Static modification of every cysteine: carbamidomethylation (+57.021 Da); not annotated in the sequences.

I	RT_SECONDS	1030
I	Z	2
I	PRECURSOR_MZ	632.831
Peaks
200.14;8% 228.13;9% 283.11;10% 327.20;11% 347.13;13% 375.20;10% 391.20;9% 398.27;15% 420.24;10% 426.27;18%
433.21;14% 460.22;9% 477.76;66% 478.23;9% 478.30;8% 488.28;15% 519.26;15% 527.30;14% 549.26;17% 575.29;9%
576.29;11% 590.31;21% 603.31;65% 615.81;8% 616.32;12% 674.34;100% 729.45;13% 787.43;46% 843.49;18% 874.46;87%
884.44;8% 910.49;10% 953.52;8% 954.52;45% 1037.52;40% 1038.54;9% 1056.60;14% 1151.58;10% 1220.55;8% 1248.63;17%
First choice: INYSLADLEAR (99%)
PTMs: none
Backbone bonds with an ion: 8 of 10
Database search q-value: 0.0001
Taxon: Saccharomyces cerevisiae
Annotation:
- y3, 375.20
- y4, 488.28
- y5, 603.31
- y6, 674.34
- y7, 787.43
- y8, 874.46
- y9, 1037.52
- y9^2, 519.26
- y10, 1151.58
- y10^2, 576.29
- b2, 228.13
- b3, 391.20
- b4, 478.23
- b4-H2O, 460.22
- a2, 200.14

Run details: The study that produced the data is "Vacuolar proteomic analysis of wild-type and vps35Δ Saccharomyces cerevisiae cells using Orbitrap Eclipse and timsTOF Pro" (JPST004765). The sample was prepared from Saccharomyces cerevisiae. Sample conditions: strain: BY4741; material: isolated vacuoles; genotype: vps35 deletion; time: stationary phase. Proteins were cut into peptides with trypsin.